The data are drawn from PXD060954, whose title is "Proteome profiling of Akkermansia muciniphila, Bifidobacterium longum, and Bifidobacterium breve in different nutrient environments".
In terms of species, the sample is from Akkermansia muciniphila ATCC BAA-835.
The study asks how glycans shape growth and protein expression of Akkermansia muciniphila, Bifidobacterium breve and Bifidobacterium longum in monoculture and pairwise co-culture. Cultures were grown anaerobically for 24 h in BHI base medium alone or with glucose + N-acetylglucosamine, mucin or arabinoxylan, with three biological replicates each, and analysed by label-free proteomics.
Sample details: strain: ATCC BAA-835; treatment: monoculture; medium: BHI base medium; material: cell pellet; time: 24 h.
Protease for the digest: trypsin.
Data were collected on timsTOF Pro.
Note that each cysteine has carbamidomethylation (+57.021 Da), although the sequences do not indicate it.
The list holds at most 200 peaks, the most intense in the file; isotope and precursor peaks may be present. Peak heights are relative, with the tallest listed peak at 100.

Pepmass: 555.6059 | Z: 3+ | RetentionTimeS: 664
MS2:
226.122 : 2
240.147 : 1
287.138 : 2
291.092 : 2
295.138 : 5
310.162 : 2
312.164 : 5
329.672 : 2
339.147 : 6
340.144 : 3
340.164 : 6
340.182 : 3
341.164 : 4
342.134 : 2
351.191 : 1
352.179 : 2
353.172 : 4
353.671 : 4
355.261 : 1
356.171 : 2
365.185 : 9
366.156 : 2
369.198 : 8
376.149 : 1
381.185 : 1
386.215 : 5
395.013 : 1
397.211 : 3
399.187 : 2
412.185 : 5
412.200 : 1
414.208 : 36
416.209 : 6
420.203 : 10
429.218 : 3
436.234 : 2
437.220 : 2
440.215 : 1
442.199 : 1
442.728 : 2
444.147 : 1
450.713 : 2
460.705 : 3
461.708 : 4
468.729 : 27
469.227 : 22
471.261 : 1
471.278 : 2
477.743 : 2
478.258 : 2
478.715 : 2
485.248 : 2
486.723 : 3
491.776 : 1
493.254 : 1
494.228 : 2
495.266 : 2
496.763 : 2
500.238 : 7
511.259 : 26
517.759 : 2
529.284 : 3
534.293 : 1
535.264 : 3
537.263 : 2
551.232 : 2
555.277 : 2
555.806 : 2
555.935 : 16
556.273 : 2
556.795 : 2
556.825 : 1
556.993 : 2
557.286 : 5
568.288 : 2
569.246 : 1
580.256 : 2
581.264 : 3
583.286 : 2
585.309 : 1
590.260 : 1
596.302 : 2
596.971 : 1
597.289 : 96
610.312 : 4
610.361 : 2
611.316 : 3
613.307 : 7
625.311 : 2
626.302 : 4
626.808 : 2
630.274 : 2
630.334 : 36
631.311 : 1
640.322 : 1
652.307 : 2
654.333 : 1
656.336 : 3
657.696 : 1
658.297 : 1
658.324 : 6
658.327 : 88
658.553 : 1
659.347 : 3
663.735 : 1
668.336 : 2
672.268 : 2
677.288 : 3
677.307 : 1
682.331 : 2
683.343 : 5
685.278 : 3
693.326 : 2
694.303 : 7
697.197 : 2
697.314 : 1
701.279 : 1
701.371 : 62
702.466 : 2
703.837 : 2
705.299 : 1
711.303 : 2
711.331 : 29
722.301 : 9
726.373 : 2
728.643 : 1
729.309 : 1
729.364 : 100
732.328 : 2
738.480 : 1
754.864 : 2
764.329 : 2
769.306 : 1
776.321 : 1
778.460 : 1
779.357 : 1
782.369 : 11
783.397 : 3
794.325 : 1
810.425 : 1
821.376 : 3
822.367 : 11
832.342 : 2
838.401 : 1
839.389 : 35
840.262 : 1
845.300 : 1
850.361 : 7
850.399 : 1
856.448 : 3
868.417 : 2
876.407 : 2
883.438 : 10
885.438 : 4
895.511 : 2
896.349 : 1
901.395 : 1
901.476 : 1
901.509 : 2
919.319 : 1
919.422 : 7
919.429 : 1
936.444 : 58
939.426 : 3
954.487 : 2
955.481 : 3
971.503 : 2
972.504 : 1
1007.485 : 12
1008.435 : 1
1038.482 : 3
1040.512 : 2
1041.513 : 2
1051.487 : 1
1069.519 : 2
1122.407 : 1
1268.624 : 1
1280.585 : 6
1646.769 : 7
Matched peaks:
- 329.672: b6++
- 356.171: y6++
- 365.185: b7++
- 366.156: internal PMH
- 369.198: y3
- 386.215: a4
- 414.208: b4
- 420.203: y8++
- 468.729: y9++
- 469.227: y9++ isotope
- 477.743: b10++
- 493.254: b5-H2O
- 494.228: b5-NH3
- 500.238: y4
- 511.259: b5
- 580.256: y5-NH3
- 583.286: b12++
- 597.289: y5
- 626.302: y12++
- 626.808: y12++ isotope
- 630.334: a6
- 640.322: b6-H2O
- 658.327: b6
- 694.303: y6-NH3
- 701.371: a7
- 711.331: y6
- 729.364: b7
- 782.369: y7
- 822.367: y8-NH3
- 839.389: y8
- 883.438: b9
- 919.422: y9-NH3
- 936.444: y9
- 1007.485: y10
- 1051.487: b11-NH3
ID: RAGEPFAPGANPMHGR
Match confidence: 99%
Chemical formula: C71H109N25O20S; Monoisotopic mass: 1663.8001 Da; Explained intensity: 68%; Backbone bonds with an ion: 10 of 15; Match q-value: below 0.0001; Taxon: Akkermansia muciniphila; Observed mass: 1663.796 Da